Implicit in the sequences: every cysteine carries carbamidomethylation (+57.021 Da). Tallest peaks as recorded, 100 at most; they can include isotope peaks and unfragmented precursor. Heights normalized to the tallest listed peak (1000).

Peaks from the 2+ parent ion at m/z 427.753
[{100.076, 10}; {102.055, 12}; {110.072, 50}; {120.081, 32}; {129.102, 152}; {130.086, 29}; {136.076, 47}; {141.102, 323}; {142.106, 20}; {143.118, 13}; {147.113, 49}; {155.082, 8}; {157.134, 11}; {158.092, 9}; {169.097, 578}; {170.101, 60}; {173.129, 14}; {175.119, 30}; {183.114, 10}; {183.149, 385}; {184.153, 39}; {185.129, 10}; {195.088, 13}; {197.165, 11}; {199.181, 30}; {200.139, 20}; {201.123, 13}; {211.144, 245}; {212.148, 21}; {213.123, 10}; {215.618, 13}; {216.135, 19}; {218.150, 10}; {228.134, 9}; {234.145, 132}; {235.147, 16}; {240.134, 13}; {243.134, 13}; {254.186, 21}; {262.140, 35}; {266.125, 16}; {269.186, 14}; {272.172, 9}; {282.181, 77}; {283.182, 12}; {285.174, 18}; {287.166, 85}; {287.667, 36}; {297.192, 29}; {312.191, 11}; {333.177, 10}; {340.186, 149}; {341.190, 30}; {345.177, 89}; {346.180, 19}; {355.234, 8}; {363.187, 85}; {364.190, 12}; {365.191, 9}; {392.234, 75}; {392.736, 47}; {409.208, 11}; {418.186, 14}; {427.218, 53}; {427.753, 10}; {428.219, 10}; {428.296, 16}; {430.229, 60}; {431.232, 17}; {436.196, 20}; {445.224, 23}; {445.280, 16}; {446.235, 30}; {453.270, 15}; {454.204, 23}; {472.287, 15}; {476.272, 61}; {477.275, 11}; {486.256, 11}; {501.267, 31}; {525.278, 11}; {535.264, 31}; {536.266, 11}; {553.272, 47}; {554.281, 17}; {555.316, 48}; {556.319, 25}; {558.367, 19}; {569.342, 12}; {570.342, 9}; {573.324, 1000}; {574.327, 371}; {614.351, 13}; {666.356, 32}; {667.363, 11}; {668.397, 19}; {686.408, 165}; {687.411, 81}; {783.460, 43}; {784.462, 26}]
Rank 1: APIPLESK (99%)
Modifications: none
Chemical formula: C39H67N9O12
Explained intensity: 82%
Source protein: Peptidyl-prolyl cis-trans isomerase (C7S16_1275, A0AAW9D422)
Observed mass: 853.491 Da
Labelled peaks: 147.113 [y1], 234.145 [y2], 363.187 [y3], 476.272 [y4], 573.324 [y5], 287.166 [y5²⁺], 686.408 [y6], 783.460 [y7], 392.234 [y7²⁺], 169.097 [b2], 282.181 [b3], 129.102 [y1-H2O], 130.086 [y1-NH3], 216.135 [y2-H2O], 345.177 [y3-H2O], 555.316 [y5-H2O], 668.397 [y6-H2O], 141.102 [a2], 254.186 [a3], 427.753 [precursor²⁺], 183.149 [int(PI-CO)], 211.144 [int(PI)], 243.134 [int(LE)], 340.186 [int(PLE)], 427.218 [int(PLES)], 453.270 [int(IPLE)], 102.055 [immonium E], 142.106 [a2 iso1], 170.101 [b2 iso1], 184.153 [int(PI-CO) iso1], 212.148 [int(PI) iso1], 235.147 [y2 iso1], 283.182 [b3 iso1], 287.667 [y5²⁺ iso1], 341.190 [int(PLE) iso1], 346.180 [y3-H2O iso1], 364.190 [y3 iso1], 392.736 [y7²⁺ iso1], 428.219 [int(PLES) iso1], 477.275 [y4 iso1], 556.319 [y5-H2O iso1], 574.327 [y5 iso1], 687.411 [y6 iso1], 784.462 [y7 iso1]

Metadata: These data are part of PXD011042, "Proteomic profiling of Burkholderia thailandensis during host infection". Organisms in this study: Homo sapiens and Burkholderia thailandensis. The peptides come from proteins digested with trypsin. Instrument | Q Exactive.